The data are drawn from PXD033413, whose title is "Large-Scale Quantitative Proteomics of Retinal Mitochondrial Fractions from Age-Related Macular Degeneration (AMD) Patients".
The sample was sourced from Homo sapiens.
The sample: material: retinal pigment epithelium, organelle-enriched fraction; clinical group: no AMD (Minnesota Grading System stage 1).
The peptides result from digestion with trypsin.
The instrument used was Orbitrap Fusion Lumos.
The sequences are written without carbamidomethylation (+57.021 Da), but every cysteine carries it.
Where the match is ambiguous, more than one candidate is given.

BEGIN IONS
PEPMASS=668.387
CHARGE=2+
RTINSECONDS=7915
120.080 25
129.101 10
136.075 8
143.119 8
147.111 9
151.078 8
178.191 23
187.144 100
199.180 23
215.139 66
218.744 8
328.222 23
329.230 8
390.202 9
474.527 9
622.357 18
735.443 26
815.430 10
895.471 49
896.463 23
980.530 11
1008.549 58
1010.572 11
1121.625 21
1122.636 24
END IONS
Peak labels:
m/z 147.111: y(1)
m/z 622.357: y(6)
m/z 735.443: y(7)
m/z 895.471: y(8)
m/z 1008.549: y(9)
m/z 1121.625: y(10)
m/z 215.139: b(2)
m/z 328.222: b(3)
m/z 129.101: y(1)-H2O
m/z 187.144: a(2)
m/z 120.080: imm(F)
m/z 1122.636: y(10)+i
Sequence: TLILCLTFAGVK
Reliability: almost certain
Mods: only the fixed ones | Explained intensity: 73% | Source protein: Small integral membrane protein 11 (SMIM11, P58511) | Location: 20-31 | Protein's organism: Homo sapiens | Residues the ladder does not order: T1-L2, T7-V11